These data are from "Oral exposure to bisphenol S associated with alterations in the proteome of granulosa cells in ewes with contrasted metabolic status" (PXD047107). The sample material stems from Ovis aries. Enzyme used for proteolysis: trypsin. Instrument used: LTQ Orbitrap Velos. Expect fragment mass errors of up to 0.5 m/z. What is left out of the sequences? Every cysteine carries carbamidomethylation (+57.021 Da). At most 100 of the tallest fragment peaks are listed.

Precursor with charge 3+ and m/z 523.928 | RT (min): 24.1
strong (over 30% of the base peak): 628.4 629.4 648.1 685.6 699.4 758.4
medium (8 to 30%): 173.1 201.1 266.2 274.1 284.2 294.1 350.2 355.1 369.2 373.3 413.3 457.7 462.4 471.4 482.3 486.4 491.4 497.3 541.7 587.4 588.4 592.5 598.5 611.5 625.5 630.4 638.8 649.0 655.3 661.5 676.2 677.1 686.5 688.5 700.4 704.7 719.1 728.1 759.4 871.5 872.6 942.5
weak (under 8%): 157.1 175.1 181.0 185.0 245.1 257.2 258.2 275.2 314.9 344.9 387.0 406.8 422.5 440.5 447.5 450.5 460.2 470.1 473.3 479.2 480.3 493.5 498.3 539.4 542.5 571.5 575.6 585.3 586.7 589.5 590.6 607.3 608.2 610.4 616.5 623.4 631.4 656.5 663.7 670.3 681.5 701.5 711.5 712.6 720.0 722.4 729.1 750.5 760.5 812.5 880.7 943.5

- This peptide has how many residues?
  13 amino acid residues.

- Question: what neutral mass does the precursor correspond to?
  Mass (neutral) 1568.762 Da, computed as (m/z − 1.00728) × 3.

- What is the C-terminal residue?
  K = lysine.

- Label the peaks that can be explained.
  * 284.2 = y2
* 355.1 = y3
* 628.4 = y5
* 699.4 = y6
* 350.2 = y6^2
* 812.5 = y7
* 406.8 = y7^2
* 471.4 = y8^2
* 758.4 = b6
* 871.5 = b7
* 942.5 = b8
* 266.2 = y2-H2O
* 497.3 = b4-NH3 or y4-H2O
* 700.4 = y6+i
* 759.4 = b6+i
* 872.6 = b7+i
* 943.5 = b8+i

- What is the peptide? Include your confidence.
  VREEDELAICAHK
Estimated confidence: near certain
Other contenders: none

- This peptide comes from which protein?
  Galectin-3-binding protein (JEQ12_002506, A0A6P7EIL1), residues 164 to 176 (shared; other genes: 1).

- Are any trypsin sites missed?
  1 missed: after R2.

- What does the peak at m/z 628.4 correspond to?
  m/z: 628.4 | Ion: y5 | Description: the last 5 residues (ICAHK), charge 1+